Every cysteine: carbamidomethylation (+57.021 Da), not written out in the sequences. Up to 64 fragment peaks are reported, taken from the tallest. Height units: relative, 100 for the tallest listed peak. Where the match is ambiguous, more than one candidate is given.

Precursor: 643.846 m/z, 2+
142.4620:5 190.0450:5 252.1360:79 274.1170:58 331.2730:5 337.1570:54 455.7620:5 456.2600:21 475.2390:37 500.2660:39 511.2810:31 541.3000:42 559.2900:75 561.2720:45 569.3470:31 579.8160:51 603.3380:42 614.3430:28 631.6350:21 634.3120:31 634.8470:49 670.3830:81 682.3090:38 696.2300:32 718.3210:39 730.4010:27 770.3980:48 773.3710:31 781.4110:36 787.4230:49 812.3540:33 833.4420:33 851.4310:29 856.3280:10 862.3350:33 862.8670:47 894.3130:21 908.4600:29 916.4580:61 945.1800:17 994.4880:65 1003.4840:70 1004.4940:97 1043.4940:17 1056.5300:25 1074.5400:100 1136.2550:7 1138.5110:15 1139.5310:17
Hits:
#1 VLASEGQAGLWR (confidence 0.45)
#2 VIASEGQAGLWR (confidence 0.45)
These differ only by I and L, which have the same mass.
Measured neutral mass: 1285.677 Da
Assignments for the first candidate:
| m/z | ion |
|---|---|
| 500.2660 | b5 |
| 634.8470 | precursor-H2O²⁺ |
| 730.4010 | y6 |
| 770.3980 | y7-NH3 |
| 787.4230 | y7 |
| 916.4580 | y8 |
| 1003.4840 | y9 |
| 1056.5300 | y10-H2O |
| 1074.5400 | y10 |

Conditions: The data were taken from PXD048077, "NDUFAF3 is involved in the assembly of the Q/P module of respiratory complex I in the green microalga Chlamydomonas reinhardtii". The sample was obtained from Chlamydomonas reinhardtii. The study asks how mitochondrial complex I, including the ferredoxin bridge and carbonic anhydrase domain, is assembled in Chlamydomonas reinhardtii, focusing on the assembly factor NDUFAF3. Mitochondria from a strain with C-terminally 3xFLAG-tagged NDUFAF3 were used for anti-FLAG immunoprecipitations, compared with wild-type mitochondria. Protein G immunoprecipitations with or without TYKY antibodies were also run, and interacting proteins were identified by mass spectrometry. Sample conditions: material: purified mitochondria; extract: immunoprecipitation eluate. The peptides result from digestion with trypsin. MS/MS acquired on Q Exactive.